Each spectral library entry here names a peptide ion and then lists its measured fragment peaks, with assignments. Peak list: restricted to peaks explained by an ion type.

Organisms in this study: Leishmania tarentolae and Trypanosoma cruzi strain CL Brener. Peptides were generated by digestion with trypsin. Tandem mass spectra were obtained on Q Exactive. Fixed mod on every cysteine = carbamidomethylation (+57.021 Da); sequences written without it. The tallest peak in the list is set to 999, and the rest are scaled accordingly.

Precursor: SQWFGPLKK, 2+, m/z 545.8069
84.082[84] = Imm-K-NH3
86.098[72] = Imm-L/I
120.082[98] = Imm-F
129.103[296] = y1-H2O
147.113[200] = y1
159.093[310] = Imm-W
199.073[87] = b2-NH3
216.099[999] = b2
275.208[69] = y2
339.240[62] = int PLK
402.181[67] = b3
485.348[116] = y4
542.370[441] = y5
689.437[566] = y6
875.518[933] = y7
Certainty: very strong

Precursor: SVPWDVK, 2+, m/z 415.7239
60.045[25] = a1
70.066[252] = Imm-P
72.082[129] = Imm-V
84.082[40] = Imm-K-NH3
129.103[80] = y1-H2O
147.113[95] = y1
159.113[999] = a2
187.109[162] = b2
228.171[23] = y2-H2O
246.182[279] = y2
256.145[40] = int PW-CO
284.140[58] = int PW
302.116[30] = int WD
322.675[279] = y5(2+)
361.209[87] = y3
399.168[432] = int PWD
470.243[38] = b4
498.237[57] = int VPWD
547.292[68] = y4
644.343[154] = y5
Certainty: very strong